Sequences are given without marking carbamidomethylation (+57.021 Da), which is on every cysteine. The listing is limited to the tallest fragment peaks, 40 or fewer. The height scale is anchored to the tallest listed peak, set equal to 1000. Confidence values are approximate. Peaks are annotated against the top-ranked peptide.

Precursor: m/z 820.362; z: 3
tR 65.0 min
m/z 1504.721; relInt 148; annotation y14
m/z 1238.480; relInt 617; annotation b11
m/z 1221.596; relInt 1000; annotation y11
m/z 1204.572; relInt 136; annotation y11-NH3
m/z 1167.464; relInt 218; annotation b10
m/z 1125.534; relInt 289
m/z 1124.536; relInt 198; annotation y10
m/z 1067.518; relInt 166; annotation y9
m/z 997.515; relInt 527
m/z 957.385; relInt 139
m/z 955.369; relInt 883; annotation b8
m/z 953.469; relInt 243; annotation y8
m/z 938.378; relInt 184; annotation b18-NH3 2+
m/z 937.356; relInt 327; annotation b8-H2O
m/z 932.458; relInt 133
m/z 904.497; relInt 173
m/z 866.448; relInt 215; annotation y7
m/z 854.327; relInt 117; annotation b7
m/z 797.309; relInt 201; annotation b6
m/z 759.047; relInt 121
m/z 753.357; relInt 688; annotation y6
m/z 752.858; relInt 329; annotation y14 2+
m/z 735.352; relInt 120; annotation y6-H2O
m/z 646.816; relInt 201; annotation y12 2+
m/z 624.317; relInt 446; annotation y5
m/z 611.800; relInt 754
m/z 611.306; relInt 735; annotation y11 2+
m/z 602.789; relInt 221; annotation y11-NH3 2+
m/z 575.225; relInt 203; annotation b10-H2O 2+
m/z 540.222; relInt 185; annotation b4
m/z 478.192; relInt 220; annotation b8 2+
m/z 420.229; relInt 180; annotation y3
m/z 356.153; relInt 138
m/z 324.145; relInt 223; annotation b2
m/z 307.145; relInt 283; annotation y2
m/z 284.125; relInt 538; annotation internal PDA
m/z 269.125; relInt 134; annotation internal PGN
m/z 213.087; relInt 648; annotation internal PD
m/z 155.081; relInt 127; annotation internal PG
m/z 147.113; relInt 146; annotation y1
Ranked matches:
1) WHESPCGTPDAPGNSIEGFLCK [0.99]
Modified residues: only the fixed ones
Organism: Rattus norvegicus
Order not fixed by the main ion series: W1-H2, E3-S4, P5-C6, P9-D10, G18-F19

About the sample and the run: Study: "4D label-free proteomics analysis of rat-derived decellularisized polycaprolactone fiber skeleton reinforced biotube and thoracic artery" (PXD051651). Sample species: Rattus norvegicus. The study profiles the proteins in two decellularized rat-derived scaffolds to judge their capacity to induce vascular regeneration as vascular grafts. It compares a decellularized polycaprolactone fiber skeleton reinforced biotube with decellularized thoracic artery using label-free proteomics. The sample: material: decellularized polycaprolactone fiber reinforced biotube. Peptides were generated by digestion with trypsin. Instrument and fragmentation method: Orbitrap Fusion, HCD.